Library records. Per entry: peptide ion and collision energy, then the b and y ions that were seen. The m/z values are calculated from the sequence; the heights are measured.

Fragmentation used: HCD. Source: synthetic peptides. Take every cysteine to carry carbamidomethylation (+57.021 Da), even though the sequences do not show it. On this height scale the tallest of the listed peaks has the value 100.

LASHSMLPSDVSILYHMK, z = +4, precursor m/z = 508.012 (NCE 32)
1) 147.113,46 [y1+]
2) 185.128,54 [b2+]
3) 278.153,27 [y2+]
4) 346.183,9 [y5++]
5) 402.725,6 [y6++]
6) 415.212,65 [y3+]
7) 496.251,24 [b5+]
8) 520.247,11 [b10++]
9) 578.276,68 [y4+]
10) 596.805,11 [y10++]
11) 627.292,99 [b6+]
12) 645.332,36 [y11++]
13) 691.360,100 [y5+]
14) 740.376,73 [b7+]
15) 804.444,27 [y6+]
16) 891.476,77 [y7+]
17) 990.544,10 [y8+]
18) 1039.488,11 [b10+]
19) 1192.603,10 [y10+]

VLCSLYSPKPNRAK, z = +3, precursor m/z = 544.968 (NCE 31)
1) 147.113,1 [y1+]
2) 213.160,15 [b2+]
3) 218.150,1 [y2+]
4) 293.177,1 [y5++]
5) 357.224,1 [y6++]
6) 373.190,3 [b3+]
7) 374.251,1 [y3+]
8) 405.751,3 [y7++]
9) 449.267,5 [y8++]
10) 460.222,1 [b4+]
11) 488.294,1 [y4+]
12) 530.799,8 [y9++]
13) 573.305,1 [b10++]
14) 573.307,1 [b5+]
15) 585.347,10 [y5+]
16) 587.341,8 [y10++]
17) 630.857,32 [y11++]
18) 710.872,100 [y12++]
19) 713.442,1 [y6+]
20) 736.370,1 [b6+]
21) 767.414,23 [y13++]
22) 810.494,10 [y7+]
23) 897.526,7 [y8+]
24) 1060.590,3 [y9+]
25) 1173.674,1 [y10+]
26) 1260.706,1 [y11+]

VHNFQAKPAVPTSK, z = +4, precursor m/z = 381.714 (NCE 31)
1) 147.113,30 [y1+]
2) 216.626,86 [y4++]
3) 234.145,55 [y2+]
4) 237.135,70 [b2+]
5) 335.193,57 [y3+]
6) 351.178,32 [b3+]
7) 413.222,4 [b7++]
8) 432.245,100 [y4+]
9) 461.748,6 [b8++]
10) 497.267,65 [b9++]
11) 498.246,23 [b4+]
12) 546.801,2 [b10++]
13) 626.305,21 [b5+]
14) 697.342,37 [b6+]
15) 825.437,9 [b7+]

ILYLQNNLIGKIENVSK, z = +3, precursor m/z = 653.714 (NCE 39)
1) 147.113,21 [y1+]
2) 227.175,100 [b2+]
3) 234.145,76 [y2+]
4) 333.213,15 [y3+]
5) 390.239,17 [b3+]
6) 437.753,3 [y8++]
7) 447.256,32 [y4+]
8) 494.295,2 [y9++]
9) 503.323,2 [b4+]
10) 550.837,4 [y10++]
11) 576.299,37 [y5+]
12) 607.859,3 [y11++]
13) 664.880,6 [y12++]
14) 689.383,32 [y6+]
15) 728.910,5 [y13++]
16) 745.424,1 [b6+]
17) 785.452,6 [y14++]
18) 817.478,12 [y7+]
19) 859.467,6 [b7+]
20) 866.983,2 [y15++]
21) 874.499,76 [y8+]
22) 987.583,42 [y9+]
23) 1100.667,10 [y10+]
24) 1214.710,8 [y11+]
25) 1328.753,10 [y12+]
26) 1456.812,3 [y13+]

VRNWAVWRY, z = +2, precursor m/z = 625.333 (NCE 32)
1) 182.081,78 [y1+]
2) 256.177,28 [b2+]
3) 338.182,13 [y2+]
4) 370.220,16 [b3+]
5) 524.262,20 [y3+]
6) 534.796,81 [b8++]
7) 575.799,11 [y8++]
8) 623.330,29 [y4+]
9) 627.336,42 [b5+]
10) 726.405,94 [b6+]
11) 880.446,49 [y6+]
12) 912.484,50 [b7+]
13) 994.489,100 [y7+]

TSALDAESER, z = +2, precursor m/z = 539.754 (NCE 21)
1) 175.119,31 [y1+]
2) 189.087,73 [b2+]
3) 260.124,39 [b3+]
4) 373.208,40 [b4+]
5) 391.194,19 [y3+]
6) 410.196,8 [y7++]
7) 445.714,26 [y8++]
8) 488.235,24 [b5+]
9) 489.230,23 [y9++]
10) 520.236,31 [y4+]
11) 591.273,39 [y5+]
12) 706.300,100 [y6+]
13) 819.384,54 [y7+]
14) 890.421,79 [y8+]

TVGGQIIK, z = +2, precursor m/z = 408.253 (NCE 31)
1) 147.113,9 [y1+]
2) 201.123,18 [b2+]
3) 258.145,1 [b3+]
4) 260.197,11 [y2+]
5) 357.729,2 [y7++]
6) 373.281,4 [y3+]
7) 501.340,1 [y4+]
8) 558.361,4 [y5+]
9) 615.382,100 [y6+]
10) 714.451,7 [y7+]

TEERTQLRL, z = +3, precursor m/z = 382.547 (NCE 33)
1) 132.102,6 [y1+]
2) 231.098,10 [b2+]
3) 288.203,15 [y2+]
4) 393.751,24 [y6++]
5) 401.287,14 [y3+]
6) 458.272,99 [y7++]
7) 522.793,100 [y8++]
8) 529.346,12 [y4+]
9) 630.393,22 [y5+]

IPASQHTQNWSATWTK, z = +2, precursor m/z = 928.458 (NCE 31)
1) 147.113,20 [y1+]
2) 211.144,8 [b2+]
3) 248.160,48 [y2+]
4) 282.181,6 [b3+]
5) 434.240,45 [y3+]
6) 497.272,9 [b5+]
7) 535.287,22 [y4+]
8) 606.325,32 [y5+]
9) 634.331,10 [b6+]
10) 661.318,7 [b12++]
11) 680.326,21 [y11++]
12) 693.357,26 [y6+]
13) 787.871,34 [y13++]
14) 823.390,10 [y14++]
15) 871.916,100 [y15++]
16) 879.436,8 [y7+]
17) 993.479,19 [y8+]
18) 1121.537,15 [y9+]
19) 1163.559,11 [b10+]
20) 1222.585,25 [y10+]
21) 1359.644,10 [y11+]

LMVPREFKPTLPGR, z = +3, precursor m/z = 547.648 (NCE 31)
1) 165.100,1 [y3++]
2) 175.119,9 [y1+]
3) 232.140,1 [y2+]
4) 245.132,59 [b2+]
5) 299.181,1 [b5++]
6) 320.692,73 [y6++]
7) 329.193,29 [y3+]
8) 344.200,5 [b3+]
9) 384.740,2 [y7++]
10) 442.277,18 [y4+]
11) 458.274,3 [y8++]
12) 501.284,2 [b8++]
13) 543.325,28 [y5+]
14) 549.810,8 [b9++]
15) 597.354,2 [b5+]
16) 600.334,1 [b10++]
17) 600.846,2 [y10++]
18) 640.378,100 [y6+]
19) 649.372,88 [y11++]
20) 656.876,1 [b11++]
21) 698.907,85 [y12++]
22) 726.397,8 [b6+]
23) 764.427,53 [y13++]
24) 873.465,7 [b7+]
25) 1001.560,39 [b8+]
26) 1200.685,1 [y10+]